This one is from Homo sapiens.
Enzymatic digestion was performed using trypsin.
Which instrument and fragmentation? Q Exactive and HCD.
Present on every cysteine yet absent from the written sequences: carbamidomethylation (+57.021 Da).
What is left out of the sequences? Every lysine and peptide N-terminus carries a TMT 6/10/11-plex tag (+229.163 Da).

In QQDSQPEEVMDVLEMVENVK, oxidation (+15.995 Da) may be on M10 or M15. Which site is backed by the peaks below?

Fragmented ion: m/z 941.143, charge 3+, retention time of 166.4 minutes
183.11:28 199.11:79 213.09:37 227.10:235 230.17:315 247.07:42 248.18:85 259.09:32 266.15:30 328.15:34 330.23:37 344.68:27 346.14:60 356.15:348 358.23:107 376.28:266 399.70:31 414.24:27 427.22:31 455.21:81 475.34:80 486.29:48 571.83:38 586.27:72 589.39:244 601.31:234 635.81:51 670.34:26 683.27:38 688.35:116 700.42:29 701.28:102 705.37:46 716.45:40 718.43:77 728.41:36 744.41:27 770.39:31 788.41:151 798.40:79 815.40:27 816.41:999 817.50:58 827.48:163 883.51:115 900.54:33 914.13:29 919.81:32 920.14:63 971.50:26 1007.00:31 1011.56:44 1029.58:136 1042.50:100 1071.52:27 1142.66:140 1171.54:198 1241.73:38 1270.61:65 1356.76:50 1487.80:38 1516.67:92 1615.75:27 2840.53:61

Modified at M15: QQDSQPEEVMDVLEM(+15.99)VENVK. The assignment to M15 agrees with b11 at 1516.67 and b12 at 1615.75, while the assignment to M10 does not.

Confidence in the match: 90%
Peak identities:
int(PE-CO): 199.11
int(PE): 227.10
tag ion: 230.17
int(MD): 247.07
int(EE): 259.09
a1: 330.23
int(VMD): 346.14
int(PEE): 356.15
b1: 358.23
y1: 376.28
int(PEEV): 455.21
y2: 475.34
b2: 486.29
y3: 589.39
b3: 601.31
b4-H2O: 670.34
b4: 688.35
y4-H2O: 700.42
int(PEEVMD): 701.28
y4: 718.43
a5: 788.41
b5-H2O: 798.40
b5: 816.41
y5: 817.50
y6-CH4SO: 900.54
p-CH4SO+++: 919.81
p-CH4SO+++ M+1: 920.14
y7-CH4SO: 1029.58
b7: 1042.50
y8-CH4SO: 1142.66
b8: 1171.54
y9-CH4SO: 1241.73
b9: 1270.61
y10-CH4SO: 1356.76
y11-CH4SO: 1487.80
b11: 1516.67
b12: 1615.75